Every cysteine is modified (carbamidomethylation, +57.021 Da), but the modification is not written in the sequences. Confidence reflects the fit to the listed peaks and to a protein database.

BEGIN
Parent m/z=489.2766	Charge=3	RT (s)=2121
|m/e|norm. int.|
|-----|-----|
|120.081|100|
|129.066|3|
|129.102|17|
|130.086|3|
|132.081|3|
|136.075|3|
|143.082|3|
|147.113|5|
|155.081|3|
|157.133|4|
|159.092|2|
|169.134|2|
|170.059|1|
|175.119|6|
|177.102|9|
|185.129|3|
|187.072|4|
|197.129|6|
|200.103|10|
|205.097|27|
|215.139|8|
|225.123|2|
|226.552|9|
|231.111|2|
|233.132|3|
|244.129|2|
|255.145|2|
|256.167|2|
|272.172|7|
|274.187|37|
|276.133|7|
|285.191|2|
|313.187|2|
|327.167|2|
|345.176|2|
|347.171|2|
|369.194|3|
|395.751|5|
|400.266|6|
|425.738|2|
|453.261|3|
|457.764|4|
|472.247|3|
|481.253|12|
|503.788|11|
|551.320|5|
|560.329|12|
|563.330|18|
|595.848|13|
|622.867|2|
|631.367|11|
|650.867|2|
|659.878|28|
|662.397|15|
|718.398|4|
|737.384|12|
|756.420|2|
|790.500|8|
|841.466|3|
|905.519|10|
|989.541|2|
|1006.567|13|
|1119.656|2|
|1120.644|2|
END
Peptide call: FGAALTDKVYKPR
P(correct): 99%
Modifications: none; Precursor error: -0.6 ppm; Intensity explained: 73%; Cleavages seen: 12 of 12; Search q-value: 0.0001; Protein: 2-oxoacid:ferredoxin oxidoreductase, gamma subunit (Ferpe_1136, H9UCJ4); Taxon: Fervidobacterium pennivorans; Residues the ladder does not order: none
Fragment assignments: 120.081 [imm F], 129.066 [GA internal], 136.075 [imm Y], 143.082 [AA internal], 157.133 [AL-CO internal], 175.119 [y1], 177.102 [a2], 185.129 [AL internal], 197.129 [LT-H2O internal], 200.103 [GAA internal], 205.097 [b2], 215.139 [LT internal], 244.129 [DK internal], 255.145 [y2-NH3], 256.167 [AAL internal], 272.172 [y2], 276.133 [b3], 313.187 [GAAL internal], 327.167 [TDK-H2O internal], 345.176 [TDK internal], 347.171 [b4], 395.751 [y6++], 400.266 [y3], 453.261 [y7++], 503.788 [y8++], 551.320 [y9-H2O++], 560.329 [y9++], 563.330 [y4], 595.848 [y10++], 631.367 [y11++], 650.867 [y12-H2O++], 659.878 [y12++], 662.397 [y5], 790.500 [y6], 905.519 [y7], 989.541 [y8-NH3], 1006.567 [y8], 1119.656 [y9]

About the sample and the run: The sample was taken from Fervidobacterium pennivorans DSM 9078. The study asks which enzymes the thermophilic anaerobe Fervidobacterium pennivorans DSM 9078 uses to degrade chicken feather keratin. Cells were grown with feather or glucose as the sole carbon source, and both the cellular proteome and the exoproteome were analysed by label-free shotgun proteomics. Conditions of this sample: strain: DSM 9078; genome: CP003260. The peptides come from proteins digested with trypsin. Instrument | Orbitrap Exploris 480.